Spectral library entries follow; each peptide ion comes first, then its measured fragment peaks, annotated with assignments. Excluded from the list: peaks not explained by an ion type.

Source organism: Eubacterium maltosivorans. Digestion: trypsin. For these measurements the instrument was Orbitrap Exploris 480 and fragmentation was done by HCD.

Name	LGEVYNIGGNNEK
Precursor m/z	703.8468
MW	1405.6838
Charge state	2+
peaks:
618.282 [1.00] <y(6)>
300.155 [0.66] <b(3)>
1008.474 [0.57] <y(9)>
845.408 [0.48] <y(8)>
171.112 [0.32] <b(2)>
731.368 [0.31] <y(7)>
286.140 [0.18] <internal GEV>
1107.537 [0.17] <y(10)>
102.055 [0.13] <imm. E>
399.222 [0.13] <b(4)>
561.259 [0.13] <y(5)>
371.230 [0.12] <a(4)>
187.072 [0.10] <internal GE>
991.455 [0.10] <y(9)-NH3>
1293.596 [0.09] <y(12)>
136.076 [0.08] <imm. Y>
278.112 [0.07] <internal YN>
Est. probability: 99%